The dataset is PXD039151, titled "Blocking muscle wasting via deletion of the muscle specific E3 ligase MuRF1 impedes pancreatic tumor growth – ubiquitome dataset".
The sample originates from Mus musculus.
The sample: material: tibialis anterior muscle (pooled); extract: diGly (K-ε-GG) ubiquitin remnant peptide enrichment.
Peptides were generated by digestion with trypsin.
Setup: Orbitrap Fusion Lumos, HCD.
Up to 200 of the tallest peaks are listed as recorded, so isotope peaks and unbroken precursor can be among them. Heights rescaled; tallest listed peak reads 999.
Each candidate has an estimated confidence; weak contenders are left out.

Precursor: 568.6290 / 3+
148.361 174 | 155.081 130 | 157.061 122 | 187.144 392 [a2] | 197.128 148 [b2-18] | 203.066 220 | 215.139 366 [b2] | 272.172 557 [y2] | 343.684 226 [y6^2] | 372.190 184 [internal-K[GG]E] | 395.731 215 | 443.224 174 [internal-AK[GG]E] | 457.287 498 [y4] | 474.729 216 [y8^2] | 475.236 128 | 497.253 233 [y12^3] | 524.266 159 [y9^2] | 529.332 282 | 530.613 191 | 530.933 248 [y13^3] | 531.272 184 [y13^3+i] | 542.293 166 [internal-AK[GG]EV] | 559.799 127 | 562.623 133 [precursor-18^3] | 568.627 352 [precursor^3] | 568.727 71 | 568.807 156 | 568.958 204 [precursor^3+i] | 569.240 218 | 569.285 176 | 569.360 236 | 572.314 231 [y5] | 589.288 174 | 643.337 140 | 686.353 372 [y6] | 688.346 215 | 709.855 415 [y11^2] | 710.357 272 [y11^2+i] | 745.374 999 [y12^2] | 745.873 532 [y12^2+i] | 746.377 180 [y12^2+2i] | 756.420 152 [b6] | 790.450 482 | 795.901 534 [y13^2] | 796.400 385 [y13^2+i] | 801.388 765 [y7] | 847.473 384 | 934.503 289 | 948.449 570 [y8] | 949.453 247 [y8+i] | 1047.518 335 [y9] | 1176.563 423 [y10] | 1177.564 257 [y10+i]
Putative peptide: LTAK[GG]EVFDNDGKPR [99%]
Formula: C73H118N22O25; Error: +0.8 ppm; Measured neutral mass: 1702.865 Da; Residues the ladder does not order: G11-K12, P13-R14